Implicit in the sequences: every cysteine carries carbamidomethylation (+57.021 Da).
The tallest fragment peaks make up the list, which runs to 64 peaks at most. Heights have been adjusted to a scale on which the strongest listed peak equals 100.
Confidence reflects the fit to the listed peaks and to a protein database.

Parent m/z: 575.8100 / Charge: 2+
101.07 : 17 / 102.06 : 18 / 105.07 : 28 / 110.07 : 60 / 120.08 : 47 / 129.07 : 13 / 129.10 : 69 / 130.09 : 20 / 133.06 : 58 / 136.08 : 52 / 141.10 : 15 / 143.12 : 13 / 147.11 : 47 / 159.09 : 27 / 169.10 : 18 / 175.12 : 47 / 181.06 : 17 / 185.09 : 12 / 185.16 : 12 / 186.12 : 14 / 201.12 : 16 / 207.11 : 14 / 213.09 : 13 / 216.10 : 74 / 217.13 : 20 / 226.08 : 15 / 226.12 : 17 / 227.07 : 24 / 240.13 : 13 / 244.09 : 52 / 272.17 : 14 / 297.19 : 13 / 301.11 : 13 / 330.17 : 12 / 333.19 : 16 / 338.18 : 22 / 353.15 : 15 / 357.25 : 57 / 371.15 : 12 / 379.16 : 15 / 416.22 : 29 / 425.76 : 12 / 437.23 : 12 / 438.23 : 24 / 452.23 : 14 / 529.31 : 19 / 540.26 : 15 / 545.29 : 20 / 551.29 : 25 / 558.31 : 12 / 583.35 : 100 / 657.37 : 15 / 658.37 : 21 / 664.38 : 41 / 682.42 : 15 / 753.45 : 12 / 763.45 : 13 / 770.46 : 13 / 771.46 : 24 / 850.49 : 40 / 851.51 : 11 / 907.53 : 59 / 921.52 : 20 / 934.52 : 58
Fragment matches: 147.11 -> y1 +K, 357.25 -> y3 +PL, 583.35 -> y5 +PE, 753.45 -> y7 +AV, 425.76 -> y8(2+) +P, 907.53 -> y9 +G, 244.09 -> b2 +DQ, 301.11 -> b3 +G, 129.10 -> y1-H2O, 130.09 -> y1-NH3, 226.08 -> b2-H2O, 227.07 -> b2-NH3, 216.10 -> a2, 226.12 -> GPA internal, 101.07 -> Q immonium, 102.06 -> E immonium
Match: DQGPAVPEPLK
Match confidence: very strong
Other possibilities: none close
PTMs: none
Chemical formula: C51H83N13O17
Calculated mass: 1149.6030 Da
Precursor mass error: +2.1 ppm
Matched intensity: 36%
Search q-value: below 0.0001
Organism: Homo sapiens
Looks chimeric with: ETASVLVNYR, charge 2, m/z 576.31; its peaks: 175.12 -> y1, 338.18 -> y2, 452.23 -> y3, 551.29 -> y4, 664.38 -> y5, 763.45 -> y6, 921.52 -> y8

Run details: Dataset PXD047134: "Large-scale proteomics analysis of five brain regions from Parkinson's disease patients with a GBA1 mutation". The material is from Homo sapiens. Tissue lysed in 5% SDS, S-Trap digestion with trypsin, nanoUPLC C18 (T3 HSS) 150 min gradient, Q Exactive HFX, data-dependent acquisition Top20. Sample conditions: material: brain tissue; clinical group: idiopathic Parkinson's disease. Digestion of the proteins employed trypsin. Method used for fragmentation: HCD.